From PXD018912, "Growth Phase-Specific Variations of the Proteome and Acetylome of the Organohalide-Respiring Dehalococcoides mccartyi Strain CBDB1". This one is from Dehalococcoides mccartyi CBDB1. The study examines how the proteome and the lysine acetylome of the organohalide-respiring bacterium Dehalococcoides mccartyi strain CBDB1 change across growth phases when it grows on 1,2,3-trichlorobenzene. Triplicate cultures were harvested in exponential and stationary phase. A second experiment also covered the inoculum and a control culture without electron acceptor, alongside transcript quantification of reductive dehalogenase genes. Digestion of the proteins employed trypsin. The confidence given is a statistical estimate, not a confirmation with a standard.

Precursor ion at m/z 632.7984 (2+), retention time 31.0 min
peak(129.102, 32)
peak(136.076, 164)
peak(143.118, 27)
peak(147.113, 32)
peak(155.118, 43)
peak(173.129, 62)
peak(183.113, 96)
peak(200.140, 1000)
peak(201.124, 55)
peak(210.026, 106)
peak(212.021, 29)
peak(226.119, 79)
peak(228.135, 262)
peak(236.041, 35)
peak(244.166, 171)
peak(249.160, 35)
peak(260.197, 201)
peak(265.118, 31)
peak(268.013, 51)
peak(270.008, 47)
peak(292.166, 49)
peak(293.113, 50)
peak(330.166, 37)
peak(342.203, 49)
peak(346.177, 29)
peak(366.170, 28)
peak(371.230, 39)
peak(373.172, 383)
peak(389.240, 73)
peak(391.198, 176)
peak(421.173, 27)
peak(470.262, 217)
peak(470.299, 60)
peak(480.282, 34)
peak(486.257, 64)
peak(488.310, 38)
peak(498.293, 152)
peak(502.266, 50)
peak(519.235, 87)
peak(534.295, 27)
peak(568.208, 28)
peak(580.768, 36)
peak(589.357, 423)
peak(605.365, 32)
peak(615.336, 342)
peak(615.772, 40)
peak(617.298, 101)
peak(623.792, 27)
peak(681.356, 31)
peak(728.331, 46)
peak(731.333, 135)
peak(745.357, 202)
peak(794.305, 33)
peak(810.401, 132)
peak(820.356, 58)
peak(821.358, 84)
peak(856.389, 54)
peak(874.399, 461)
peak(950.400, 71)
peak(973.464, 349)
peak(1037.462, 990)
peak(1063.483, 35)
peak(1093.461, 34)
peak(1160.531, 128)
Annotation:
* 129.10 = y1-H2O
* 136.08 = immonium Y
* 147.11 = y1
* 200.14 = a2
* 228.14 = b2
* 244.17 = y2
* 265.12 = int(YE-CO)
* 293.11 = int(YE)
* 391.20 = b3
* 421.17 = int(YEQ)
* 470.26 = y4
* 519.24 = y8^2
* 568.21 = int(YEQM(ox))
* 617.30 = y5
* 623.79 = p-H2O^2
* 681.36 = y6-CH4SO
* 728.33 = y6-NH3
* 731.33 = b6-CH4SO
* 745.36 = y6
* 810.40 = y7-CH4SO
* 856.39 = y7-H2O
* 874.40 = y7
* 973.46 = y8-CH4SO
* 1037.46 = y8
Suggested sequence: NLYEQM(ox)PEPK, 0.99
PTMs: oxidation on M6
Molecular formula: C55H85N13O19S
Calculated mass: 1263.5805 Da
Precursor error: +1.3 ppm
Intensity explained: 59%
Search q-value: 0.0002